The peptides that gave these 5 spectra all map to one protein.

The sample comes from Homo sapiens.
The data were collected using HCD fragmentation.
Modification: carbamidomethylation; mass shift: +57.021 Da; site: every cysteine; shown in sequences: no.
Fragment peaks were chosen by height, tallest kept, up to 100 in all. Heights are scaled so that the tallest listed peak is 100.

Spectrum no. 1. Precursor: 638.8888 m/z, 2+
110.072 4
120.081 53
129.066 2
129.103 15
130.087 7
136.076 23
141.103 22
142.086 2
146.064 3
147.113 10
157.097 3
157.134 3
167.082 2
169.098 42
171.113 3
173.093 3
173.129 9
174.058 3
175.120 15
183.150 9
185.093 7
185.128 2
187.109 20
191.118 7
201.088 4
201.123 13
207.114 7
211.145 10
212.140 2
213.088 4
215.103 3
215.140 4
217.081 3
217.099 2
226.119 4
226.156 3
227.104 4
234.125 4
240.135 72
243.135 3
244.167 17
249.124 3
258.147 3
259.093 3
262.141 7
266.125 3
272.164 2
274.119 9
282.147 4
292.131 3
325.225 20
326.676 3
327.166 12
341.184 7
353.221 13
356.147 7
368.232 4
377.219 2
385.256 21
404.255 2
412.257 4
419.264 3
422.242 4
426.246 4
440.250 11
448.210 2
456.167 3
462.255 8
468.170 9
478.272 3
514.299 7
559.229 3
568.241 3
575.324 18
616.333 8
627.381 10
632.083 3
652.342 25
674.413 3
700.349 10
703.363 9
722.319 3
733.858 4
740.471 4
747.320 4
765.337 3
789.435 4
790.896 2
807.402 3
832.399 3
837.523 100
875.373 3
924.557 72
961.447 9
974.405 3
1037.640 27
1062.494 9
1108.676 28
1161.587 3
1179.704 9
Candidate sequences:
  PAALSPLLEPIR (confidence 0.99)
Matched peaks:
175.12: y(1)+
385.26: y(3)+
514.30: y(4)+
627.38: y(5)+
740.47: y(6)+
837.52: y(7)+
419.26: y(7)++
924.56: y(8)+
1037.64: y(9)+
1108.68: y(10)+
1179.70: y(11)+
169.10: b(2)+
240.14: b(3)+
353.22: b(4)+
440.25: b(5)+
368.23: y(3)-NH3+
422.24: b(5)-H2O+
141.10: a(2)+
212.14: a(3)+
325.23: a(4)+
412.26: a(5)+
157.10: internal SP-CO
157.13: internal AL-CO
167.08: internal SP-H2O
173.13: internal LS-CO
183.15: internal PL-CO
185.09: internal SP
185.13: internal AL
201.12: internal LS
211.15: internal PL
215.14: internal LE-CO
227.10: internal EP
243.14: internal LE
272.16: internal ALS

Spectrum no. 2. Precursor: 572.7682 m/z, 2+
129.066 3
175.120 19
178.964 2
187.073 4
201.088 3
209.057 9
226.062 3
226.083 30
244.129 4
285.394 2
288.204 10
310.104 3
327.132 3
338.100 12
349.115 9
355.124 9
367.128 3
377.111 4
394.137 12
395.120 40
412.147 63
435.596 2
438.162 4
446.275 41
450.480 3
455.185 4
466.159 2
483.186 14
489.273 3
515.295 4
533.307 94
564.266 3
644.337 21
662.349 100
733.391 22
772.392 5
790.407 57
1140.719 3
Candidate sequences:
  (-17.03)-QNEGAESGTIR (confidence 0.99)
Matched peaks:
175.12: y(1)+
288.20: y(2)+
446.28: y(4)+
533.31: y(5)+
662.35: y(6)+
733.39: y(7)+
790.41: y(8)+
226.08: b(2)+
355.12: b(3)+
412.15: b(4)+
483.19: b(5)+
515.30: y(5)-H2O+
644.34: y(6)-H2O+
772.39: y(8)-H2O+
209.06: b(2)-NH3+
338.10: b(3)-NH3+
394.14: b(4)-H2O+
395.12: b(4)-NH3+
466.16: b(5)-NH3+
327.13: a(3)+
129.07: internal GA
187.07: internal EG
201.09: internal AE

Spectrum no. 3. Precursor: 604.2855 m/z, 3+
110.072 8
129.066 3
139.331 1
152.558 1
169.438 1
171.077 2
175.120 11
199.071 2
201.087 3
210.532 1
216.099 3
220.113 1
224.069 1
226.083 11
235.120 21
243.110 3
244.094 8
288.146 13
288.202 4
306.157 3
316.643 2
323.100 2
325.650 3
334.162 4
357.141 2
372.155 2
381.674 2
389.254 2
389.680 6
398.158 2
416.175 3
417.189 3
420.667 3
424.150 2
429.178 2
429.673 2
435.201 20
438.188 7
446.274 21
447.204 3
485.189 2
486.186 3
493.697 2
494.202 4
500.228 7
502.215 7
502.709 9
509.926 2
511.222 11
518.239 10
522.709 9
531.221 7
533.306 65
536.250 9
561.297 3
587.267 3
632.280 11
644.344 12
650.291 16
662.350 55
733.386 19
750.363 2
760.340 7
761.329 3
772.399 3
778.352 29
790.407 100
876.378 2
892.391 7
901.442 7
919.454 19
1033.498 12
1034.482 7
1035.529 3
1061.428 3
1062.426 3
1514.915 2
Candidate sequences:
  HPAETNQNEGAESGTIR (confidence 0.99)
Matched peaks:
175.12: y(1)+
288.20: y(2)+
389.25: y(3)+
446.27: y(4)+
533.31: y(5)+
662.35: y(6)+
733.39: y(7)+
790.41: y(8)+
919.45: y(9)+
1033.50: y(10)+
235.12: b(2)+
306.16: b(3)+
435.20: b(4)+
536.25: b(5)+
650.29: b(6)+
325.65: b(6)++
778.35: b(7)+
389.68: b(7)++
892.39: b(8)+
511.22: b(9)++
644.34: y(6)-H2O+
772.40: y(8)-H2O+
901.44: y(9)-H2O+
288.15: b(3)-H2O+
417.19: b(4)-H2O+
518.24: b(5)-H2O+
632.28: b(6)-H2O+
316.64: b(6)-H2O++
760.34: b(7)-H2O+
761.33: b(7)-NH3+
438.19: b(8)-NH3++
502.22: b(9)-H2O++
502.71: b(9)-NH3++
1061.43: b(10)-NH3+
531.22: b(10)-NH3++
129.07: internal GA
201.09: internal AE
216.10: internal TN
226.08: internal NE-H2O
243.11: internal NQ
244.09: internal NE
372.16: internal QNE
429.18: internal QNEG
110.07: immonium H
1062.43: b(10)-NH3+ isotope

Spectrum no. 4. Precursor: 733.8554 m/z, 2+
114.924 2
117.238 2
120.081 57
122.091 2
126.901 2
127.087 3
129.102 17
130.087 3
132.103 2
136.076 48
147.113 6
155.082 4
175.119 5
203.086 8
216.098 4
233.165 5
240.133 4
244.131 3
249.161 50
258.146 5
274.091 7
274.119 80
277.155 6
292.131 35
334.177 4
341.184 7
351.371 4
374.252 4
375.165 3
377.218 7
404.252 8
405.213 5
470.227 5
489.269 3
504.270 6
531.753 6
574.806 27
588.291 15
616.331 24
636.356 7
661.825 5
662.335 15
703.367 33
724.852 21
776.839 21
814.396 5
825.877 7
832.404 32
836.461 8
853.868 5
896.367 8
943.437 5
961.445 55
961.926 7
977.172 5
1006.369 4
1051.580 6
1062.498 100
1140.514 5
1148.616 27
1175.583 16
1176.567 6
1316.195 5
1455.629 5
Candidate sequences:
  GSFLTEESPDKEK (confidence 0.99)
Matched peaks:
147.11: y(1)+
404.25: y(3)+
616.33: y(5)+
703.37: y(6)+
832.40: y(7)+
961.45: y(8)+
1062.50: y(9)+
531.75: y(9)++
1175.58: y(10)+
588.29: y(10)++
661.83: y(11)++
292.13: b(3)+
405.21: b(4)+
129.10: y(1)-H2O+
130.09: y(1)-NH3+
258.15: y(2)-H2O+
814.40: y(7)-H2O+
943.44: y(8)-H2O+
274.12: b(3)-H2O+
377.22: a(4)+
724.85: prec-H2O++
244.13: internal DK
341.18: internal PDK
470.23: internal PDKE
120.08: immonium F

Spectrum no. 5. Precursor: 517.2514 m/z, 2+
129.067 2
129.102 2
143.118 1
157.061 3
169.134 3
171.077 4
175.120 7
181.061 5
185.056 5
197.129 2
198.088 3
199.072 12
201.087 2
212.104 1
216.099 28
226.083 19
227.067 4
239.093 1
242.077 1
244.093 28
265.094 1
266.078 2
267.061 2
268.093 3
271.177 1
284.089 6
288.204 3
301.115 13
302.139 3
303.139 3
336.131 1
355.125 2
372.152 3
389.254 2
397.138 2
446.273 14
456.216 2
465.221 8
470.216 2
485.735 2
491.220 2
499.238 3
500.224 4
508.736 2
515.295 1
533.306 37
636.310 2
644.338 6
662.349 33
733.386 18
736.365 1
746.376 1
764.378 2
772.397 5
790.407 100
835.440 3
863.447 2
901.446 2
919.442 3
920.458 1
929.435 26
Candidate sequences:
  NEGAESGTIR (confidence 0.99)
Matched peaks:
175.12: y(1)+
288.20: y(2)+
389.25: y(3)+
446.27: y(4)+
533.31: y(5)+
662.35: y(6)+
733.39: y(7)+
790.41: y(8)+
919.44: y(9)+
244.09: b(2)+
301.12: b(3)+
372.15: b(4)+
271.18: y(2)-NH3+
515.30: y(5)-H2O+
644.34: y(6)-H2O+
772.40: y(8)-H2O+
901.45: y(9)-H2O+
226.08: b(2)-H2O+
227.07: b(2)-NH3+
284.09: b(3)-NH3+
355.13: b(4)-NH3+
216.10: a(2)+
508.74: prec-NH3++
129.07: internal GA
201.09: internal AE

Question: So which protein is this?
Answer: Rho guanine nucleotide exchange factor 35 (ARHGEF35, A5YM69).

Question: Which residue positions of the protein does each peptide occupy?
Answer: HPAETNQNEGAESGTIR (189-205), QNEGAESGTIR (195-205), NEGAESGTIR (196-205), PAALSPLLEPIR (446-457), GSFLTEESPDKEK (467-479).

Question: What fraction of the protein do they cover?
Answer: Sequence coverage: 42/484 residues, 9%.